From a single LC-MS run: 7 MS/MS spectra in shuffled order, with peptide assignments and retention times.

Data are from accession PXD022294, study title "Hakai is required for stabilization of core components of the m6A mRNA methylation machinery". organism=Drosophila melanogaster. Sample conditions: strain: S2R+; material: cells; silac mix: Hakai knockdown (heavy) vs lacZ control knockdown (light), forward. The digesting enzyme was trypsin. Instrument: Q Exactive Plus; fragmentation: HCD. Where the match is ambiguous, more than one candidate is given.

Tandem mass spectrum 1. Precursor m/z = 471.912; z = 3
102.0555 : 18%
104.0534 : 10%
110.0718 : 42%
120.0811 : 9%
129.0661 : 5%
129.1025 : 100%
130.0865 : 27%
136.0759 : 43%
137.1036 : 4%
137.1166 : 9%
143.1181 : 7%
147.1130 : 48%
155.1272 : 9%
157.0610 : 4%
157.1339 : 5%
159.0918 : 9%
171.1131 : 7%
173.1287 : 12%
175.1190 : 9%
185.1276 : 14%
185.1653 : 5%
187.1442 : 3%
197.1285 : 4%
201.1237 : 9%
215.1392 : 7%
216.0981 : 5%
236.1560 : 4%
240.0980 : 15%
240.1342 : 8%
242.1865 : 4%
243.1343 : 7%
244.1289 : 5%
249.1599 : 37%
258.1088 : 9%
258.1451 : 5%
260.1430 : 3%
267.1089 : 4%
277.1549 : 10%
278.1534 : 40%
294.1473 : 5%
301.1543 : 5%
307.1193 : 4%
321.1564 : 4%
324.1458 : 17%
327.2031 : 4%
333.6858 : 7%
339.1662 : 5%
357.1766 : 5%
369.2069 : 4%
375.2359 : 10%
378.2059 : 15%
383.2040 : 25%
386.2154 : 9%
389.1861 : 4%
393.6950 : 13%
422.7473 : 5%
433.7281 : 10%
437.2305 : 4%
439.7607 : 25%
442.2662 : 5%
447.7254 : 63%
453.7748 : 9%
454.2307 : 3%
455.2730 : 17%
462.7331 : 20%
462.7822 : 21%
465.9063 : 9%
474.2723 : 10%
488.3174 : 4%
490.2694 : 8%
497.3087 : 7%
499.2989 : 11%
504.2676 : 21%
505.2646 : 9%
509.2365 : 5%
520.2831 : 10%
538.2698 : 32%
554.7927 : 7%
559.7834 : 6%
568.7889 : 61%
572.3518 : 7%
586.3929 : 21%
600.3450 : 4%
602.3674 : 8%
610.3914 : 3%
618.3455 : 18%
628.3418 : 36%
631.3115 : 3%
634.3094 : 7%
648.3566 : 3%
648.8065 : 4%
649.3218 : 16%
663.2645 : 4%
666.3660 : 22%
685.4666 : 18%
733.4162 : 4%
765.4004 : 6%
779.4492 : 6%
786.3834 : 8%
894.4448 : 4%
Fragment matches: 102.0555 E immonium, 104.0534 M immonium, 110.0718 H immonium, 129.1025 y1-H2O, 130.0865 y1-NH3, 147.1130 y1, 260.1430 y2-H2O, 278.1534 y2, 383.2040 b6^2, 386.2154 b3, 389.1861 y3-H2O, 393.6950 y6^2, 447.7254 b7^2, 465.9063 precursor-H2O^3, 499.2989 b4, 504.2676 b8^2, 509.2365 internal IEHE, 520.2831 y4, 559.7834 b9-H2O^2, 568.7889 b9^2, 600.3450 a5, 628.3418 b5, 631.3115 y5-H2O, 634.3094 b10^2, 649.3218 y5, 765.4004 b6, 786.3834 y6, 894.4448 b7
First choice: RQTIEHEIEMK
Match probability: 0.99
Elution time: 33.9 minutes

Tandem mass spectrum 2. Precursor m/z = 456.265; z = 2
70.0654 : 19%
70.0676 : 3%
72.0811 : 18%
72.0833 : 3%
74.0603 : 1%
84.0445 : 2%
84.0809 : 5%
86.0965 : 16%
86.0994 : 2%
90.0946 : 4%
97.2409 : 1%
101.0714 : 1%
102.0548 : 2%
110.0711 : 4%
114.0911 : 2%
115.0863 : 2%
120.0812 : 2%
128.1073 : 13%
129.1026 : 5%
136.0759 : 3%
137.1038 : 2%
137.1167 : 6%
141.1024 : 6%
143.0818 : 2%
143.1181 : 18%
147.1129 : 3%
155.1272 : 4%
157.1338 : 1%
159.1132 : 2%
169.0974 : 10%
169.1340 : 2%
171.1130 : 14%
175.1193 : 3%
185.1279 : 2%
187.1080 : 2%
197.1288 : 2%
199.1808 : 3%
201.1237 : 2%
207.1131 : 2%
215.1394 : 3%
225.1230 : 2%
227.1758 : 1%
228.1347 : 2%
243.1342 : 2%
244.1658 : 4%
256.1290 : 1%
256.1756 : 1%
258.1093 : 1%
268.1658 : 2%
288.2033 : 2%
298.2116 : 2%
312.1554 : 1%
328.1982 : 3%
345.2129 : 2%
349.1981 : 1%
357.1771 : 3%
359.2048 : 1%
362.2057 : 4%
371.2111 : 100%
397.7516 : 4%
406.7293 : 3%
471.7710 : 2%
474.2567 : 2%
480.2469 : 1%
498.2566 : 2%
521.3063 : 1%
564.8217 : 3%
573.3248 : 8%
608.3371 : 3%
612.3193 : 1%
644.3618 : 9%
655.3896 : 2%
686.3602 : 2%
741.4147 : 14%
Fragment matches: 70.0654 P immonium, 72.0811 V immonium, 74.0603 T immonium, 84.0445 E-H2O immonium, 84.0809 K-NH3 immonium, 102.0548 E immonium, 129.1026 y1-H2O, 141.1024 internal AP-CO, 143.1181 a2, 147.1129 y1, 169.0974 internal AP, 171.1130 b2, 244.1658 y2, 268.1658 b3, 345.2129 y3, 362.2057 y7-H2O^2, 371.2111 y7^2, 406.7293 y8^2, 474.2567 y4, 498.2566 internal PAVET, 573.3248 y5, 644.3618 y6, 741.4147 y7
First choice: VAPAVETPK
Match probability: 0.99
Elution time: 31.1 minutes

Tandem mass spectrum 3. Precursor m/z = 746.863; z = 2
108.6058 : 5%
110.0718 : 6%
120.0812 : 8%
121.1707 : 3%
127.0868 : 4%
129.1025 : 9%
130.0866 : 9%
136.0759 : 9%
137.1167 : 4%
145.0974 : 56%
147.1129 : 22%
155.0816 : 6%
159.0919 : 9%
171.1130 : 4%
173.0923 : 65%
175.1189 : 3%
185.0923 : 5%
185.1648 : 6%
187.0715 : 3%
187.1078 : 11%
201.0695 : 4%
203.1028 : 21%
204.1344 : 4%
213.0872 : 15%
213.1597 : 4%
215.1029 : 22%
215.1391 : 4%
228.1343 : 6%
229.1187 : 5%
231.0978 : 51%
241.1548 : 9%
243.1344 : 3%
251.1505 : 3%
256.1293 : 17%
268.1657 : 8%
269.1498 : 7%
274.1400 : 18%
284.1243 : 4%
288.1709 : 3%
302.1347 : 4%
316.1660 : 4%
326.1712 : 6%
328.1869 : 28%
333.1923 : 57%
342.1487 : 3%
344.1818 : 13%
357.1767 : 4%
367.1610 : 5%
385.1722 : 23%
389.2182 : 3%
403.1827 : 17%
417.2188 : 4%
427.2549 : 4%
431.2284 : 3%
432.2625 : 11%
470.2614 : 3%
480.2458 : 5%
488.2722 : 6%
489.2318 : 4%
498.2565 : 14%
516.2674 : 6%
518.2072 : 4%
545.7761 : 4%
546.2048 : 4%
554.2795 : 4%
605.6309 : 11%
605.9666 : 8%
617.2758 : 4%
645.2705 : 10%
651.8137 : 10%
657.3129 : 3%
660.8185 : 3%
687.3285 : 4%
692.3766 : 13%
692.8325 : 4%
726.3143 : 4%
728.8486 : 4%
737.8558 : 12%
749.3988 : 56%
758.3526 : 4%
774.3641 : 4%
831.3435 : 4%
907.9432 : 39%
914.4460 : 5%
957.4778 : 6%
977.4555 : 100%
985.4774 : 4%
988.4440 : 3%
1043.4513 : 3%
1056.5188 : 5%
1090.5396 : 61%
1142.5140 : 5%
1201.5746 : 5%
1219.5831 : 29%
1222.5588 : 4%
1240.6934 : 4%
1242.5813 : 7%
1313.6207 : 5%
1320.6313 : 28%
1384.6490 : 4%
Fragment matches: 129.1025 y1-H2O, 130.0866 y1-NH3, 136.0759 Y immonium, 145.0974 a2, 147.1129 y1, 155.0816 b2-H2O, 159.0919 W immonium, 173.0923 b2, 203.1028 internal TE-CO, 213.0872 internal TE-H2O, 215.1391 internal EL-CO, 231.0978 internal TE, 243.1344 internal EL, 256.1293 b3-H2O, 274.1400 b3, 284.1243 internal ATE-H2O, 302.1347 internal ATE, 316.1660 y2-NH3, 326.1712 internal TEL-H2O, 333.1923 y2, 342.1487 internal LC(nem), 344.1818 internal TEL, 385.1722 b4-H2O, 403.1827 b4, 432.2625 y3, 488.2722 a5, 489.2318 y7^2, 498.2565 b5-H2O, 516.2674 b5, 545.7761 y8^2, 546.2048 internal C(nem)GPY, 651.8137 y10-H2O^2, 660.8185 y10^2, 687.3285 y11-H2O^2, 692.3766 y5, 726.3143 b6-H2O, 737.8558 precursor-H2O^2, 749.3988 y6, 977.4555 y7, 1043.4513 b9-H2O, 1090.5396 y8, 1142.5140 b10-H2O, 1201.5746 y9-H2O, 1219.5831 y9, 1320.6313 y10
First choice: TATELC(nem)GPYVWK
Match probability: 0.99
Probably mixed in: DVIVPGLYAAGEAASSSVHGANR (3+), giving 175.1189 y1, 215.1029 b2, 328.1869 b3, 417.2188 y4, 427.2549 b4, 554.2795 y5, 914.4460 y9, 985.4774 y10, 1056.5188 y11, 1242.5813 y13, 1313.6207 y14, 1384.6490 y15
Elution time: 111.0 minutes

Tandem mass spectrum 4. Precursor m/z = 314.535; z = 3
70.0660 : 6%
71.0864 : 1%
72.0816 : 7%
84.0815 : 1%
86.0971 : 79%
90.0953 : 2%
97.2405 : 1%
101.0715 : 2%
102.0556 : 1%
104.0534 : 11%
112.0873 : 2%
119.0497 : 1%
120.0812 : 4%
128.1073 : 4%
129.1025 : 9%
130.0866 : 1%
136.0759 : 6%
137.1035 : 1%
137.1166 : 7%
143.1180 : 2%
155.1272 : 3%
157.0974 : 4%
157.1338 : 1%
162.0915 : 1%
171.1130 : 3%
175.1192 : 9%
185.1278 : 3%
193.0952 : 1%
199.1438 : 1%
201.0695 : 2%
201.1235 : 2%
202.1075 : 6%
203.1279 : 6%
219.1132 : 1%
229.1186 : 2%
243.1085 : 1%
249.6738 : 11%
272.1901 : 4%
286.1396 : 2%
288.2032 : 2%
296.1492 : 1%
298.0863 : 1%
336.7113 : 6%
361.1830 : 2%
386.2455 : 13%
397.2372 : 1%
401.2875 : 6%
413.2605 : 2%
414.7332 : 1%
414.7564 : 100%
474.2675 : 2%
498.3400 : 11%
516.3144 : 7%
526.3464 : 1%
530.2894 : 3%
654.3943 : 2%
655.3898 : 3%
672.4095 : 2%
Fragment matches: 72.0816 V immonium, 86.0971 L/I immonium, 102.0556 E immonium, 112.0873 R-NH3 immonium, 129.1025 internal GV-CO, 143.1180 a2, 157.0974 internal GV, 171.1130 b2, 175.1192 y1, 201.1235 internal VE-CO, 229.1186 internal VE, 272.1901 y4^2, 286.1396 internal GVE, 336.7113 y5^2, 386.2455 y6^2, 413.2605 y3-NH3, 414.7564 y7^2, 526.3464 y4-NH3, 655.3898 y5-NH3, 672.4095 y5
First choice: LGVEIVRR
Match probability: 0.99
Elution time: 46.4 minutes

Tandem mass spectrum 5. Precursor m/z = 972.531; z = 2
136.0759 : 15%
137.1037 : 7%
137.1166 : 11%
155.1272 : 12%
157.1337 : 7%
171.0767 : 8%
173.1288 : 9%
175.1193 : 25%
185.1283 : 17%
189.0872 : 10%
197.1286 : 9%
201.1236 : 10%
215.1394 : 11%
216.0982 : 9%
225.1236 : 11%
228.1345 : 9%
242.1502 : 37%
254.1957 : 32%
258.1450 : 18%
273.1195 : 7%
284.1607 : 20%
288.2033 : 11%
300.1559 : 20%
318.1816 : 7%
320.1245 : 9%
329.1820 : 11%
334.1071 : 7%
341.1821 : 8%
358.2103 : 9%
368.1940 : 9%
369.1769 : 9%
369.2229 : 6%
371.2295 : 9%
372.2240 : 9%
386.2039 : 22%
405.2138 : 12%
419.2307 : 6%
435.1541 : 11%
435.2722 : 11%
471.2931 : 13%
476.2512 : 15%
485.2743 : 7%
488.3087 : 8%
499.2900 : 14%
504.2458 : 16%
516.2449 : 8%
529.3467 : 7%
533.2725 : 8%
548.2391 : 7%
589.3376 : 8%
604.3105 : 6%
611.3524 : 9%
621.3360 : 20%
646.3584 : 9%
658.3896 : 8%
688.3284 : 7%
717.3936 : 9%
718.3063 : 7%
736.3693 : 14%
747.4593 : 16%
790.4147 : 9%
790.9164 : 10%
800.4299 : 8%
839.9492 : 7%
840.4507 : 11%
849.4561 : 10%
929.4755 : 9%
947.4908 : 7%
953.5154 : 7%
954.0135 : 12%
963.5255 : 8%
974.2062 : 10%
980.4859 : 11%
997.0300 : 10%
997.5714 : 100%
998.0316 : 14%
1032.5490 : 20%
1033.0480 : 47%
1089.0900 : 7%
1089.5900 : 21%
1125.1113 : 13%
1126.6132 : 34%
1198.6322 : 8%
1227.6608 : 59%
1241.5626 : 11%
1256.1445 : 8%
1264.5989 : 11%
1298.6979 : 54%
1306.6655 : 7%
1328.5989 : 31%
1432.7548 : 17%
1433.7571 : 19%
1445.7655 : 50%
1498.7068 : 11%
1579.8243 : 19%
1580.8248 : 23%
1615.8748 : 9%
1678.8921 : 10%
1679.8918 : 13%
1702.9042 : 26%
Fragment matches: 175.1193 y1, 225.1236 b2-NH3, 242.1502 b2, 258.1450 internal SGL, 273.1195 internal QSG, 288.2033 y2, 318.1816 internal GLF, 329.1820 b3, 358.2103 a4, 368.1940 b4-H2O, 369.1769 b4-NH3, 386.2039 b4, 405.2138 internal SGLF, 471.2931 a5, 499.2900 b5, 529.3467 y4, 646.3584 b6, 658.3896 y5, 717.3936 b7, 800.4299 b8-H2O, 929.4755 b9-H2O, 947.4908 b9, 963.5255 precursor-H2O^2, 997.5714 y8, 1126.6132 y9, 1227.6608 y10, 1298.6979 y11, 1445.7655 y12, 1615.8748 y14, 1702.9042 y15
First choice: IQSGLFATEPELEQLIR
Match probability: 0.99
Elution time: 150.0 minutes

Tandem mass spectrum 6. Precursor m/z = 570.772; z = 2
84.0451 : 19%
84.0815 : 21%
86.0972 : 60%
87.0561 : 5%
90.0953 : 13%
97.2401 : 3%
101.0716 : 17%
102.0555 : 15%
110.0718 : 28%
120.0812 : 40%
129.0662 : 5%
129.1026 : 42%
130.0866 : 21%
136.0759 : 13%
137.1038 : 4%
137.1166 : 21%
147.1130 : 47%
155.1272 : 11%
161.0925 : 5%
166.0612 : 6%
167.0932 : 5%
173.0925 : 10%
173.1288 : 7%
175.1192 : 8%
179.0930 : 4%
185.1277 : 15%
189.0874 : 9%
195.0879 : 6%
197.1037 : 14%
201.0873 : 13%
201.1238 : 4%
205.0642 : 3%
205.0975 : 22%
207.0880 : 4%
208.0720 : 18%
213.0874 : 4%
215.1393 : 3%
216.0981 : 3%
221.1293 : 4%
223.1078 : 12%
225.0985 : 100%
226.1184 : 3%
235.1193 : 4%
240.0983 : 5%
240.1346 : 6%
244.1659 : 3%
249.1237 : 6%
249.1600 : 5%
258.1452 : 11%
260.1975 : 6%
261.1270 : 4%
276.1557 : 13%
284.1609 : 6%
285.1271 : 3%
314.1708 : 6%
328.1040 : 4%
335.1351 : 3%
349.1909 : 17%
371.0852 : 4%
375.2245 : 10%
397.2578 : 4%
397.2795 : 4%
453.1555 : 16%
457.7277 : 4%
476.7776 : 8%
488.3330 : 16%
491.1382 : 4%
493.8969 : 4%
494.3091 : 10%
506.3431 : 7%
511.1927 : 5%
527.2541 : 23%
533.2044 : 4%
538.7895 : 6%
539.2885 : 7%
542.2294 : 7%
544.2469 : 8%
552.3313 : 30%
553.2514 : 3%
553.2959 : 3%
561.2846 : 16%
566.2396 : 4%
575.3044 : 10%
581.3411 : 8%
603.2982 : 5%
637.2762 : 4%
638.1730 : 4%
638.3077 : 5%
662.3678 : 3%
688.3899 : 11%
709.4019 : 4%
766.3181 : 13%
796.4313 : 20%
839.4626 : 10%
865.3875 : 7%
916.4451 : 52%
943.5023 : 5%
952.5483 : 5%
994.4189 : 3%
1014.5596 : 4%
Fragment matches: 84.0451 E-H2O immonium, 84.0815 K-NH3 immonium, 86.0972 L/I immonium, 102.0555 E immonium, 110.0718 H immonium, 129.1026 y1-H2O, 130.0866 y1-NH3, 147.1130 y1, 197.1037 a2, 207.0880 b2-H2O, 225.0985 b2, 258.1452 y2-H2O, 276.1557 y2, 314.1708 internal IAE, 375.2245 y3, 453.1555 b3, 527.2541 y8^2, 542.2294 internal C(nem)IAE, 566.2396 b4, 575.3044 y5, 637.2762 b5, 688.3899 y6, 766.3181 b6, 865.3875 b7, 916.4451 y7
First choice: SHC(nem)IAEVEK
Match probability: 0.99
Elution time: 42.1 minutes

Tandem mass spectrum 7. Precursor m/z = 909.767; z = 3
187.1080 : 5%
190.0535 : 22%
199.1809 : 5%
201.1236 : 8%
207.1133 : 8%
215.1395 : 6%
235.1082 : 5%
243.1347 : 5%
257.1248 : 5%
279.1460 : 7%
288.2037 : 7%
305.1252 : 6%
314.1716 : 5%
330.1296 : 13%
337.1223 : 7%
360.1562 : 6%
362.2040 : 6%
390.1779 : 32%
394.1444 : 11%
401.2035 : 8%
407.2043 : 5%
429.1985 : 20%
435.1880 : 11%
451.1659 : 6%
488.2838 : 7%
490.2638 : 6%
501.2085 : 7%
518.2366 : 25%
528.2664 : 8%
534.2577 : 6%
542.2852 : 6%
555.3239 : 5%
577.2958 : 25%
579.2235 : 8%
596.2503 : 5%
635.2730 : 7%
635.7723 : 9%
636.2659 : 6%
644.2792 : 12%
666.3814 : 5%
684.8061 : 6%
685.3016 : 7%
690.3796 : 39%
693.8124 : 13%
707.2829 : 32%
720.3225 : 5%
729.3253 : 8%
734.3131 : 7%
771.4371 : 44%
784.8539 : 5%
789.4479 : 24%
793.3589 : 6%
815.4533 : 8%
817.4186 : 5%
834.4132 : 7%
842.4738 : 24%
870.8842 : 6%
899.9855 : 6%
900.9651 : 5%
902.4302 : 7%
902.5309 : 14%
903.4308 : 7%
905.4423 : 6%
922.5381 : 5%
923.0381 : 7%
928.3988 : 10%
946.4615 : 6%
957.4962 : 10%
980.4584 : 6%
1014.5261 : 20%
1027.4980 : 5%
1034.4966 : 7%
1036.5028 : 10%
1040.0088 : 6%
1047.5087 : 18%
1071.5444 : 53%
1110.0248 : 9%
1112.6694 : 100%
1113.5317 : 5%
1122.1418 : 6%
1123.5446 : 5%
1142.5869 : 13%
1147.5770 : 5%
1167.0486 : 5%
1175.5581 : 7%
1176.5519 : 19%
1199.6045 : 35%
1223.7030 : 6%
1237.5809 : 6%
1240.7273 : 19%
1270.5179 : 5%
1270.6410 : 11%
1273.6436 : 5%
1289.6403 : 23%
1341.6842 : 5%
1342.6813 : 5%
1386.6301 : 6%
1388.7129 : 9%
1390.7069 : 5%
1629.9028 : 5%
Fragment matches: 257.1248 internal AGAG, 288.2037 y2, 314.1716 internal AEL, 360.1562 internal PFD, 488.2838 y4, 635.2730 b10-H2O^2, 635.7723 b10-H2O^2 iso1, 644.2792 b10^2, 684.8061 b11-H2O^2, 685.3016 b11-NH3^2, 693.8124 b11^2, 720.3225 b12-H2O^2, 729.3253 b12^2, 771.4371 y7, 784.8539 b14-NH3^2, 793.3589 b14^2, 842.4738 y8, 928.3988 b7, 957.4962 y9, 1014.5261 y10, 1071.5444 y11, 1142.5869 y12, 1199.6045 y13, 1270.5179 b10-NH3, 1270.6410 y14, 1341.6842 y15, 1342.6813 y15 iso1
First choice: QSEWM(ox)HLPFDVAAGAGGDAPSVAELR
Match probability: 0.99
Elution time: 131.5 minutes